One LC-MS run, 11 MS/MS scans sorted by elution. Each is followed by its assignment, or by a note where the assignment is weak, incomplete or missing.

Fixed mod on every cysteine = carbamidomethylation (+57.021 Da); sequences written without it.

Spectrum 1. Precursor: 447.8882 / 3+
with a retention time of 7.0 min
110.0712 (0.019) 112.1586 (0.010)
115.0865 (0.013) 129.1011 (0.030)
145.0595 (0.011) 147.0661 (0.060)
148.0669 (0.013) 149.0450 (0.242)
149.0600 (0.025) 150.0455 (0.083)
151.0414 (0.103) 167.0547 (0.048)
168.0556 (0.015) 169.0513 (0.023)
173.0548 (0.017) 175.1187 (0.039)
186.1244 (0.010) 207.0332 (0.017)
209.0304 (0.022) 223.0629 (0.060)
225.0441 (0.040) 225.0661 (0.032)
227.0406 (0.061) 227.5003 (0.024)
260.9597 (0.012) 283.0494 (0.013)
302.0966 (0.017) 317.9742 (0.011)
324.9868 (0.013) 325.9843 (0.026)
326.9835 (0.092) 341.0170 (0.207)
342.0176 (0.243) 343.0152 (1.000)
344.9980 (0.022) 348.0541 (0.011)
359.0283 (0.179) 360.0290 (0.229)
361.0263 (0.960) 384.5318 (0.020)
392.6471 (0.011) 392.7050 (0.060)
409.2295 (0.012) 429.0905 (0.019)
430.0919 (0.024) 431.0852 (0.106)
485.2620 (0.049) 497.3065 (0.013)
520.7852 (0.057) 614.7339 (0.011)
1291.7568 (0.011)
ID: no confident match

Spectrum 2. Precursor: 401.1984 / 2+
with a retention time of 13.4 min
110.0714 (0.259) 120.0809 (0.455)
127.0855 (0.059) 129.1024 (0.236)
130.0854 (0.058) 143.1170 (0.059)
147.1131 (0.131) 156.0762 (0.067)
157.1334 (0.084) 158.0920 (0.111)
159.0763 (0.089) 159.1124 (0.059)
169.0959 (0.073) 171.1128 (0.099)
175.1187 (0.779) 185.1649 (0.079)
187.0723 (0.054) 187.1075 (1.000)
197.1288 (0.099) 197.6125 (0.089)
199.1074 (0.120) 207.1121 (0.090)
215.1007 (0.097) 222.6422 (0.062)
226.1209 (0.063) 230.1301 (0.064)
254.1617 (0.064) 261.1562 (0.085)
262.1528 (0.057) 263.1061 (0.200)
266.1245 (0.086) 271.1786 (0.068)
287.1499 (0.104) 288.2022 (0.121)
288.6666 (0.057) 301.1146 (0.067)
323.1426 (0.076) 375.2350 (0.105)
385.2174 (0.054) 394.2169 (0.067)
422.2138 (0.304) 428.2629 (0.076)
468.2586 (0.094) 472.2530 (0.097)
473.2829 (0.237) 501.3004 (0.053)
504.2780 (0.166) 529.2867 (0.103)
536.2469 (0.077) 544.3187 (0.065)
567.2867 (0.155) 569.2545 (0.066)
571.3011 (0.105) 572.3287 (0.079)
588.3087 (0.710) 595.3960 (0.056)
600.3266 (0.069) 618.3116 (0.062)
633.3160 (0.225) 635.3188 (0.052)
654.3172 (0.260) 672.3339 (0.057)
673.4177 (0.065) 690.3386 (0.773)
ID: unassigned

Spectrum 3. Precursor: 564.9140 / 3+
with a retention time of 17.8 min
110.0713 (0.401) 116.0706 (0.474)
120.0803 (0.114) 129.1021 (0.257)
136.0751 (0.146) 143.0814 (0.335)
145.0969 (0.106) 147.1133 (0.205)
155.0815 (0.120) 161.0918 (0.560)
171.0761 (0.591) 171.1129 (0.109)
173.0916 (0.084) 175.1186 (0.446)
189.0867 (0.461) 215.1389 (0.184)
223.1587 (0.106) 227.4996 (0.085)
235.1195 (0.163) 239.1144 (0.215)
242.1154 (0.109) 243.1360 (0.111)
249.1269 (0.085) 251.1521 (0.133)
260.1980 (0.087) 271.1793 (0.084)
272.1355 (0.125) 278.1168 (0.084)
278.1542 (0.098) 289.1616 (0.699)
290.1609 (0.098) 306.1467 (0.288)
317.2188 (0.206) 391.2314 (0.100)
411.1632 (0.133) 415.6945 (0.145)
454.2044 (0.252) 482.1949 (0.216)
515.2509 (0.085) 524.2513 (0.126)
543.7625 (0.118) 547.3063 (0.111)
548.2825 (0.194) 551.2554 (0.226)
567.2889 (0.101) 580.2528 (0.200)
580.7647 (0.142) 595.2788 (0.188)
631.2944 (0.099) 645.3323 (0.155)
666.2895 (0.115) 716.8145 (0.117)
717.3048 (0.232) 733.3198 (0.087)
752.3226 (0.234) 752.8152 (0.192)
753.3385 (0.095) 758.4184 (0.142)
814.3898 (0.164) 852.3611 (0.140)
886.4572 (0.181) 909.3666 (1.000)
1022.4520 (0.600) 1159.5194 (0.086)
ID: no peptide assigned

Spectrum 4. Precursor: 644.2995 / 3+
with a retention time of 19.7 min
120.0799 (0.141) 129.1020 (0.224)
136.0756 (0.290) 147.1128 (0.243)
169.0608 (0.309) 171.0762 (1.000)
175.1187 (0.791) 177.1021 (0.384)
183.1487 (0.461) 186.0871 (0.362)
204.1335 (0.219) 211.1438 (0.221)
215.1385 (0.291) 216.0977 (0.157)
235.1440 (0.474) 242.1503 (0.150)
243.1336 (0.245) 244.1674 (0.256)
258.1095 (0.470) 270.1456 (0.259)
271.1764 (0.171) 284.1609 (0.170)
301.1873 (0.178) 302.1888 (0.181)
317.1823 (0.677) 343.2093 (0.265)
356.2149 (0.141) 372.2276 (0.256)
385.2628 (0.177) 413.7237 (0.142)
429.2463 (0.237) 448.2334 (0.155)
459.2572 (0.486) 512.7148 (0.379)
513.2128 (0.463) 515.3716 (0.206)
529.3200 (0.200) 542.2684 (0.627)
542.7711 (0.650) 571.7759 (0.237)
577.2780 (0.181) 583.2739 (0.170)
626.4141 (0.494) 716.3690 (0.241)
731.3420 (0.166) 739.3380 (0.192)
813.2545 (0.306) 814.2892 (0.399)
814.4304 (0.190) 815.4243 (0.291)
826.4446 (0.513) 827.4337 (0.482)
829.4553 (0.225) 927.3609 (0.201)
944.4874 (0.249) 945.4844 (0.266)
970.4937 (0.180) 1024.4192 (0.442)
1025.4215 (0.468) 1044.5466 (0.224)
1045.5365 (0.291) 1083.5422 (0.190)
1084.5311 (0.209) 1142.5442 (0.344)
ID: none found

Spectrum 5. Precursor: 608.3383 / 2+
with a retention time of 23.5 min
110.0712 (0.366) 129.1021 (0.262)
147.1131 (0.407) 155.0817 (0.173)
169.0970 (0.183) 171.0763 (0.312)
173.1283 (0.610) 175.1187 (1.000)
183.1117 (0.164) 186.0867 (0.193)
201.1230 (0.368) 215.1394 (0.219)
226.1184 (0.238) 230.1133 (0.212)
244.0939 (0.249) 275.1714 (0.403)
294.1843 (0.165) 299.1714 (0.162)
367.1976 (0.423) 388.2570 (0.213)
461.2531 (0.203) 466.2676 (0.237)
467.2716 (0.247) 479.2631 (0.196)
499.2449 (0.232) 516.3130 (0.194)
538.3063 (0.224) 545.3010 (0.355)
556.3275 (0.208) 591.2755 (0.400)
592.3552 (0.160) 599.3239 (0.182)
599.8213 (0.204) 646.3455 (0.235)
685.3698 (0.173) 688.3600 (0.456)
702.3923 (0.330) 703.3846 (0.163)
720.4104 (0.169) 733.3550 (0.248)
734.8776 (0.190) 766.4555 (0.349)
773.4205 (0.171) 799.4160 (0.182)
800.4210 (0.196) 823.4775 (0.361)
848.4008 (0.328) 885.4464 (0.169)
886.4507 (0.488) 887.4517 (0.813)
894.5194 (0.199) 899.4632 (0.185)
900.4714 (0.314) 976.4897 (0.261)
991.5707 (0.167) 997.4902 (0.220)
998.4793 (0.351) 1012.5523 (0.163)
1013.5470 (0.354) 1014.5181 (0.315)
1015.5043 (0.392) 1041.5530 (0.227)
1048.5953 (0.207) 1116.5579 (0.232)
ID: no reliable match

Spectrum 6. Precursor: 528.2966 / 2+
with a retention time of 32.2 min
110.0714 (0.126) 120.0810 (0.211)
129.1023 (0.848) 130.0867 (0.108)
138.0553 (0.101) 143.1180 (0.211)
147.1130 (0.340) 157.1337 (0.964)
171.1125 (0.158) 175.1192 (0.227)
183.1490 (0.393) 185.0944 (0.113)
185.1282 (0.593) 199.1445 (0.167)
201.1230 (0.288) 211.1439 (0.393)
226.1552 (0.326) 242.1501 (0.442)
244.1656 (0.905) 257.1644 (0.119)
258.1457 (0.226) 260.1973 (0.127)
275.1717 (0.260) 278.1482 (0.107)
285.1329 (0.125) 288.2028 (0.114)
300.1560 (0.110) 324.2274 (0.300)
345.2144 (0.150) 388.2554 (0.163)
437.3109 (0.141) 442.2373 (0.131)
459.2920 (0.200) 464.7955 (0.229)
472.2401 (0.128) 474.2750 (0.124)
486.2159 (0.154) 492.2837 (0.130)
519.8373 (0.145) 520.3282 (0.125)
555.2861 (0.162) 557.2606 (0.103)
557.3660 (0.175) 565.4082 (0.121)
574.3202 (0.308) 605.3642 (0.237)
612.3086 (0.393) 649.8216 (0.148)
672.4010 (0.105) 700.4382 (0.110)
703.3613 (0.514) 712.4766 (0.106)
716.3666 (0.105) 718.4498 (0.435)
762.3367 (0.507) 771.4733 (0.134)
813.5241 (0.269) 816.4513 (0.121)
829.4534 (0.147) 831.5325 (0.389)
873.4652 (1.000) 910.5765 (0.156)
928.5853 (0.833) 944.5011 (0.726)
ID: no reliable match
Seems to contain ions of: KPLIIFTPK (2+, m/z 528.84): y1+ 147.1130, b2+ 226.1552, y2+ 244.1656, y3+ 345.2144, y4+ 492.2837, b5+ 565.4082, y5+ 605.3642, b6+ 712.4766, y6+ 718.4498, b7+ 813.5241, y7+ 831.5325, b8+ 910.5765, y8+ 928.5853

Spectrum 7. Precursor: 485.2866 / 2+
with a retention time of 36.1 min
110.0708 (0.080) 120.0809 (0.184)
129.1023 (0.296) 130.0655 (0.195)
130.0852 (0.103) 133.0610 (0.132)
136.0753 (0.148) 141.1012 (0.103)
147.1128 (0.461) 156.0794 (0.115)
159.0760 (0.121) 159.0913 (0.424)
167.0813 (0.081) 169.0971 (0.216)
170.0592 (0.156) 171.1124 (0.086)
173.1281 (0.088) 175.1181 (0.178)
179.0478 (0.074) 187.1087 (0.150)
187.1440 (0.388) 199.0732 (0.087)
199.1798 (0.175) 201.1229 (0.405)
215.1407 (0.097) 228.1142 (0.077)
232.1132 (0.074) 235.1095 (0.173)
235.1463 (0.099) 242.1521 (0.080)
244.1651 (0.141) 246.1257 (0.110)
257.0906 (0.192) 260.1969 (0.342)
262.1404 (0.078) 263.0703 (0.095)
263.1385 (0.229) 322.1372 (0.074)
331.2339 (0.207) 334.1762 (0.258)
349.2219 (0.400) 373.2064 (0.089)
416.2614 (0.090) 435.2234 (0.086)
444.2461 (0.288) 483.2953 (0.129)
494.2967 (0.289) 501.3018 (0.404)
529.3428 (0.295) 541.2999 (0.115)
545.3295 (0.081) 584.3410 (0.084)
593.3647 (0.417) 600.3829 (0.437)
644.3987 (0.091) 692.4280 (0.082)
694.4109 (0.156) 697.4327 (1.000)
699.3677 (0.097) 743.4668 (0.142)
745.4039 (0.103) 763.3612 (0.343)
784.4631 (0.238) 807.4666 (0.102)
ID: IGNKLPAEK (long shot, 35%); else another sequence or form (likely, 65%)
Fragment annotation:
| m/z | ion |
|---|---|
| 147.1128 | y1+ |
| 444.2461 | y4+ |
| 171.1124 | b2+ |
| 694.4109 | b7+ |
| 129.1023 | y1-H2O+ |
| 130.0852 | y1-NH3+ |
Likely co-fragmented peptide: KTVTAM[+15.9949]DVVYALK (3+, m/z 485.60): y2+ 260.1969, y3+ 331.2339, y4+ 494.2967, b5+ 501.3018, y5+ 593.3647, b7+ 763.3612, y7+ 807.4666

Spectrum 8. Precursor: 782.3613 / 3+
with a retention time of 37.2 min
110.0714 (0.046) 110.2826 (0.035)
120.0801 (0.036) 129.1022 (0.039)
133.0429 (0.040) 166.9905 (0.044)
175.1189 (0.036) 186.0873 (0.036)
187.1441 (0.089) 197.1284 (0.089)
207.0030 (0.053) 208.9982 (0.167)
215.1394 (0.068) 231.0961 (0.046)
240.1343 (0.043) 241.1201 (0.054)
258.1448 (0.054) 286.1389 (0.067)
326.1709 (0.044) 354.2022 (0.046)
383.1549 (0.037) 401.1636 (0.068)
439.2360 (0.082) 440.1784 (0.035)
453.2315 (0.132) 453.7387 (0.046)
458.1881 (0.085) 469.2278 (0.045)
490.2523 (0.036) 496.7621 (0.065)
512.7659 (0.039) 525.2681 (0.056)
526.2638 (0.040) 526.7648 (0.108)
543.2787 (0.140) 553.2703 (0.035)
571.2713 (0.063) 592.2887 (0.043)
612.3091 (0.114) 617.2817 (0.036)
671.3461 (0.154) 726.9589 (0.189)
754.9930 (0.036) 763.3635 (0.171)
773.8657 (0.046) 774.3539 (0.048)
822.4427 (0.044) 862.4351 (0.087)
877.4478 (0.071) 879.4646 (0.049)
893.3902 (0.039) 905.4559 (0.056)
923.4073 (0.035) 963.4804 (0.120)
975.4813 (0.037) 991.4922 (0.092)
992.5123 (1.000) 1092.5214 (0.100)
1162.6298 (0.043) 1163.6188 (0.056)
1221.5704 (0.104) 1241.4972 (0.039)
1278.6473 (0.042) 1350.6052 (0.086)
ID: GQMSHPGEVCSALNLCESLQK (likely, 75%); else another sequence or form (long shot, 25%)
Fragment annotation:
| m/z | ion |
|---|---|
| 877.4478 | y7+ |
| 991.4922 | y8+ |
| 186.0873 | b2+ |
| 923.4073 | b9+ |
| 1241.4972 | b12+ |
| 129.1022 | y1-H2O+ |
| 258.1448 | y2-NH3+ |
| 110.0714 | H immonium |
| 133.0429 | C(cam) immonium |

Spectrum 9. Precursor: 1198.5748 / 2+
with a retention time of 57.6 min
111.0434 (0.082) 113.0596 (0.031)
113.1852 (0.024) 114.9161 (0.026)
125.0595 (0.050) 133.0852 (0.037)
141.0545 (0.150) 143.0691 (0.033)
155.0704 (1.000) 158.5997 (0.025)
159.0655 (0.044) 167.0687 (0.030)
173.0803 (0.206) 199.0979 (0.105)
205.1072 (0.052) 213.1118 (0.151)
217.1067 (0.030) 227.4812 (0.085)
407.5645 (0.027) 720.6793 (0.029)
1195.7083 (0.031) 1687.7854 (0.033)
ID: no reliable match

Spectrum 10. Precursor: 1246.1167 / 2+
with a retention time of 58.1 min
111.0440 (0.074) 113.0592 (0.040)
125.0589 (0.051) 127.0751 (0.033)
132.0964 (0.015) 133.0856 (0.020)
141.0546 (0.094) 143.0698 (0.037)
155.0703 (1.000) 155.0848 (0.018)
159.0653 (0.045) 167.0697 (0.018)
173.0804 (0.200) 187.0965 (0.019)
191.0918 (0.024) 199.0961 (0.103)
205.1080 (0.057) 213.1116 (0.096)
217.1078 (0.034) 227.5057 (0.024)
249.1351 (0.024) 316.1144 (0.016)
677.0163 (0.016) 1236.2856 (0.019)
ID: unknown

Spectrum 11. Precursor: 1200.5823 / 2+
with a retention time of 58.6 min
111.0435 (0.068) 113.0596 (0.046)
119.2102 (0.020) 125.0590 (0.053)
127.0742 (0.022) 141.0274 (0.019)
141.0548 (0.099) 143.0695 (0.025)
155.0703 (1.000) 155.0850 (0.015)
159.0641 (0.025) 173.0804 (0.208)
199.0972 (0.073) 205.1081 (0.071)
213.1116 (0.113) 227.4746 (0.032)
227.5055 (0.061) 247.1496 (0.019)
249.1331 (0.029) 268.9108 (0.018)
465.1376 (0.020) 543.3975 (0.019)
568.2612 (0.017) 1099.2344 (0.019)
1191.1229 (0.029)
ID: no confident match

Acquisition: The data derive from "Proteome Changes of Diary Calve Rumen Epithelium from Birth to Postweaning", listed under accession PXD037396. The sample is from Bos taurus. Experimental condition: strain: Holstein; material: rumen epithelium. Protease: trypsin. The measurements used Q Exactive HF as the mass spectrometer and HCD for fragmentation.